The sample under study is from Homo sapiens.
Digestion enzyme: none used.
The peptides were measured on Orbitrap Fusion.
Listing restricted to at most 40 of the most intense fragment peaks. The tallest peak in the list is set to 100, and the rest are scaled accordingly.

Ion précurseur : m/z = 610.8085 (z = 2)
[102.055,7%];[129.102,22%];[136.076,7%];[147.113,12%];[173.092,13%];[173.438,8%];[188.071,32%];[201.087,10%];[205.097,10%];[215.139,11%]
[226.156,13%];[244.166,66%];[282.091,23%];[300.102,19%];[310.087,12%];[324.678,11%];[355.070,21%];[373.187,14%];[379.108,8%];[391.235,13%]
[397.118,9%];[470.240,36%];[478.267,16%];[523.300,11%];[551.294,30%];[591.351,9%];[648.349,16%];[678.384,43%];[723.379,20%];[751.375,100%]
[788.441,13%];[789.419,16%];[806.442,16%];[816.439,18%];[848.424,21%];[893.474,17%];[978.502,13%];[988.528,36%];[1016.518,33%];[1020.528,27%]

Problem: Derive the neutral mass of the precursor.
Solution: Using (m/z − 1.00728) × 2, the mass is 1219.602 Da.

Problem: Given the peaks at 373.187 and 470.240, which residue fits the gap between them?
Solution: Difference 97.053, in line with proline (P) (residue mass 97.053).

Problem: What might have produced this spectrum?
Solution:
#1 AEPRPAEPPAW: high, 99%

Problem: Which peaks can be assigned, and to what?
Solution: 102.055 = imm(E), 173.092 = a2, 201.087 = b2, 205.097 = y1, 373.187 = y3, 470.240 = y4, 523.300 = a5, 551.294 = b5, 648.349 = int PRPAEP, 723.379 = a7, 751.375 = b7, 848.424 = b8, 988.528 = a10, 1016.518 = b10, 1020.528 = y9